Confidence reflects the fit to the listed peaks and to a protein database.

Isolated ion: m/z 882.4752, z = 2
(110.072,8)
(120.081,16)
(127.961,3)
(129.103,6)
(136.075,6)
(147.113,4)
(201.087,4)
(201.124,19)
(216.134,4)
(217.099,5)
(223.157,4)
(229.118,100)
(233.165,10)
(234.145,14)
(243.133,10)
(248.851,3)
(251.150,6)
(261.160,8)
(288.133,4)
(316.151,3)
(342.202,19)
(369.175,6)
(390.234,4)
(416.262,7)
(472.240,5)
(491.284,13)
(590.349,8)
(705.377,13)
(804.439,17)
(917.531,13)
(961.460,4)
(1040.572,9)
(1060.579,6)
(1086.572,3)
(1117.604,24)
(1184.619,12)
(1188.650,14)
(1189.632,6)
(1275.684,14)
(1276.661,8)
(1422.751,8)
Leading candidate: VEIFSAGE[Methyl]IVDVTGVSK
Match probability: 0.90
Other possibilities: -
PTMs: methylation on E8
Elemental formula: C79H130N18O27
Precursor error: +0.3 ppm
Intensity explained: 78%
Cleavages seen: 14 of 16
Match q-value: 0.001
From protein: Large ribosomal subunit protein uL3 (rplC, P42920)
Species: Bacillus subtilis
Measured neutral mass: 1762.936 Da
Order not fixed by the main ion series: V1-E2, G14-V15
Identified fragments: 229.118 [b2], 1117.604 [y11], 201.124 [a2], 342.202 [b3], 804.439 [y8], 120.081 [F immonium], 1188.650 [y12], 1275.684 [y13], 234.145 [y2], 491.284 [y5], 917.531 [y9], 705.377 [y7], 243.133 [internal EI], 233.165 [internal IF-CO], 261.160 [internal IF], 590.349 [y6], 1422.751 [y14], 129.103 [y1-H2O], 1060.579 [y10], 201.087 [internal GE[Methyl]], 147.113 [y1], 390.234 [y4], 216.134 [y2-H2O], 316.151 [internal DVT]

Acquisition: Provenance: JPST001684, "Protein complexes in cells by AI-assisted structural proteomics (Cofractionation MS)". Taxonomy: Bacillus subtilis subsp. subtilis str. 168. Sample conditions: strain: 168. Protease: trypsin. Note that the instrument was Q Exactive.